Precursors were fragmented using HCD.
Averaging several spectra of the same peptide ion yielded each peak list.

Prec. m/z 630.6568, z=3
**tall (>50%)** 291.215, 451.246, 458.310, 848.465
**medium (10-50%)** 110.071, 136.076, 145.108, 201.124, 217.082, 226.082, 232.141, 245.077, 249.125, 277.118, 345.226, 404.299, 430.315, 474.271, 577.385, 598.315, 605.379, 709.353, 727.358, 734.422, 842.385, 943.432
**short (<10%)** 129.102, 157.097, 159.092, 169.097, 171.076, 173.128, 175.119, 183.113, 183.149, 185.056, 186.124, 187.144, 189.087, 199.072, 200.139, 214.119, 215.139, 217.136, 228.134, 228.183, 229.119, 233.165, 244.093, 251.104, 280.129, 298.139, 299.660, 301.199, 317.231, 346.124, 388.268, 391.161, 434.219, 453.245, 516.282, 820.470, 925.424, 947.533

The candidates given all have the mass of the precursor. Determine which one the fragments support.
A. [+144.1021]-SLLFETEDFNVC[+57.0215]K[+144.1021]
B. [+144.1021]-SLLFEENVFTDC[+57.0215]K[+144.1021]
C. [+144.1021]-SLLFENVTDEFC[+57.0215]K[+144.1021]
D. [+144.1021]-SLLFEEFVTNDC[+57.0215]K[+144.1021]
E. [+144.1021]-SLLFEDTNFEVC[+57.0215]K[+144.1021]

C, [+144.1021]-SLLFENVTDEFC[+57.0215]K[+144.1021]. b and y ions matched: 7 for A, 7 for B, 14 for C, 7 for D and 7 for E.

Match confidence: 99%
Peak assignments:
291.215 y1
451.246 y2
598.315 y3
299.660 y3 2+
727.358 y4
842.385 y5
943.432 y6
232.141 b1
345.226 b2
458.310 b3
605.379 b4
734.422 b5
848.465 b6
947.533 b7
434.219 y2-NH3
709.353 y4-H2O
925.424 y6-H2O
317.231 a2
430.315 a3
577.385 a4
820.470 a6
173.128 int. VT-CO
183.113 int. VT-H2O
186.124 int. NV-CO
189.087 int. TD-CO
199.072 int. TD-H2O
201.124 int. VT
214.119 int. NV
217.082 int. TD
226.082 int. EN-H2O
244.093 int. EN
245.077 int. DE
249.125 int. FE-CO
277.118 int. FE
346.124 int. TDE
391.161 int. FEN
145.108 tag ion